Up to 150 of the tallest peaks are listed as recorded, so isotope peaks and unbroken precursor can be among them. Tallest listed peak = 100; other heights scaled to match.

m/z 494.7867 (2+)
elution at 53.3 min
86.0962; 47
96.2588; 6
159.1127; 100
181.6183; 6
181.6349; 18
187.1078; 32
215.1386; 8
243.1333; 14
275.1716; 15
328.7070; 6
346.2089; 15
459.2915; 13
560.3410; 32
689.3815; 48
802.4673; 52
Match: SVIETIAGAK, firm
Modified residues: none
Formula: C43H77N11O15
Precursor error: -1.2 ppm
Bond coverage: 6 of 9
Order taken from the database: S1-V2, G8-K10
Assignments: 86.10 [immonium L/I] | 159.11 [a2] | 187.11 [b2] | 215.14 [internal TI] | 243.13 [internal IE] | 275.17 [y3] | 346.21 [y4] | 459.29 [y5] | 560.34 [y6] | 689.38 [y7] | 802.47 [y8]

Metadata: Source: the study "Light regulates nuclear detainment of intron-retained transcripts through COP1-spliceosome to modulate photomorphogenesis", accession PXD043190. In terms of species, the sample is from Arabidopsis thaliana. Conditions of this sample: genotype: DCS1 overexpression (YFP tag); treatment: immunoprecipitation bait DCS1 (YFP tag). The sample was digested using trypsin. How were the spectra acquired? On Orbitrap Fusion, using HCD.